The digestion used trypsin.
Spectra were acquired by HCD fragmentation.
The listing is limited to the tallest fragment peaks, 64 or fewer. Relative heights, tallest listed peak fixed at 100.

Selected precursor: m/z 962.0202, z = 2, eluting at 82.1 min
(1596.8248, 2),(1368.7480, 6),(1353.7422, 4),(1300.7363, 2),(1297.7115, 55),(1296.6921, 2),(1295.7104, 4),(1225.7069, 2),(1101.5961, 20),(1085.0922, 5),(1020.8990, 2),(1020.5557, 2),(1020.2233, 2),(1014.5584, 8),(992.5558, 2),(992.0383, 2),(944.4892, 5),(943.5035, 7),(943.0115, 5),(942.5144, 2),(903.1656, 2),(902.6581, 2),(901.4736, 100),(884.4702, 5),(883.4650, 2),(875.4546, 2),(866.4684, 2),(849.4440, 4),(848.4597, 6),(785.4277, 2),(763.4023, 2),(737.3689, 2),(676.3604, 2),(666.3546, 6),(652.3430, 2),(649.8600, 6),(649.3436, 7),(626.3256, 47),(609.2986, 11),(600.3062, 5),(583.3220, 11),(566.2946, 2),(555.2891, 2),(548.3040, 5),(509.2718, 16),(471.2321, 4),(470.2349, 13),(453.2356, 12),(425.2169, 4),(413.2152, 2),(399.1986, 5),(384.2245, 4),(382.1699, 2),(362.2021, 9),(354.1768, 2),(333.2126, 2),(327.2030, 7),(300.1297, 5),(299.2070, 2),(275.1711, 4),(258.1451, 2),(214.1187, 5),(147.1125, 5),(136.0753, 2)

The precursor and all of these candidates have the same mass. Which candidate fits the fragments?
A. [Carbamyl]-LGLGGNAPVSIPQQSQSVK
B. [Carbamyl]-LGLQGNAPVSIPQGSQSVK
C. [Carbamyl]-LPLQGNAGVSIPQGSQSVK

(A)
A count of matched b and y ions gives 15 for A, 9 for B and 5 for C.

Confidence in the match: 99%
Assigned peaks:
y1: 147.1125
y3: 333.2126
y5: 548.3040
y6: 676.3604
y8: 901.4736
y9: 1014.5584
y10: 1101.5961
y12: 1297.7115
y13: 1368.7480
y16: 1596.8248
b2: 214.1187
b3: 327.2030
b4: 384.2245
b6: 555.2891
b7: 626.3256
y8-H2O: 883.4650
y18-NH3++: 875.4546
b7-NH3: 609.2986
a3: 299.2070
int GGNA: 300.1297
int PQQ: 354.1768